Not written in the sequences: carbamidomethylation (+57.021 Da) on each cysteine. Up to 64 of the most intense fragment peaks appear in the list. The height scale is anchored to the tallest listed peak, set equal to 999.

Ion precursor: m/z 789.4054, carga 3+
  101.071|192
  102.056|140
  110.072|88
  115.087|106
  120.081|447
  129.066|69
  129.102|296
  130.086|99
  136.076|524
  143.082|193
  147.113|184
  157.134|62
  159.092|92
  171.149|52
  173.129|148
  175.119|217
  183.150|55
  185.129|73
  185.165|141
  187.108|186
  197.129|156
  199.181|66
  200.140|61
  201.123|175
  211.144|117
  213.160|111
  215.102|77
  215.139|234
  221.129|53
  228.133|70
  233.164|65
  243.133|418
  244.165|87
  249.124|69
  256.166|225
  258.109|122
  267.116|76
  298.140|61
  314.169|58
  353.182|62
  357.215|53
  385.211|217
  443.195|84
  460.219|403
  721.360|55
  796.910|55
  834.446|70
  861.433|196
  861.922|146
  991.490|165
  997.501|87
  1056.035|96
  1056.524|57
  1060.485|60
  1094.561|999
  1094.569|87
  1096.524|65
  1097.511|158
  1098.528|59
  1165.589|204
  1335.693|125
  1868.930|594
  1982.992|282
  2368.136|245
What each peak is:
1094.561 → y(8)
1868.930 → y(15)
136.076 → imm(Y)
120.081 → imm(F)
243.133 → internal LE
460.219 → y(3)-H2O
129.102 → y(1)-H2O
215.139 → internal LE-CO
256.166 → b(3)
385.211 → b(4)
1165.589 → y(9)
861.433 → y(14) 2+
143.082 → b(2)
101.071 → imm(Q)
147.113 → y(1)
201.123 → internal LS
991.490 → y(16) 2+
173.129 → internal LS-CO
102.056 → imm(E)
1335.693 → y(11)
258.109 → internal EQ
115.087 → a(2)
130.086 → y(1)-NH3
1056.035 → y(17) 2+
159.092 → imm(W)
997.501 → y(7)
185.129 → internal AL
834.446 → y(6)
157.134 → internal AL-CO
314.169 → internal ALE
796.910 → y(13) 2+
721.360 → y(5)
357.215 → a(4)
Best hit: AALELFEQEGLAPYLSRW[Oxidation]EK (0.70)

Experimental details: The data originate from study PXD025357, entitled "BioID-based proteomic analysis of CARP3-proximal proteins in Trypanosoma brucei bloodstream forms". Organism: Trypanosoma brucei. Experimental condition: material: cells; time: bloodstream form. The sample was digested using trypsin. Acquisition was done on Q Exactive. Where isotope peaks gave a fragment's charge, it was converted to its singly charged m/z.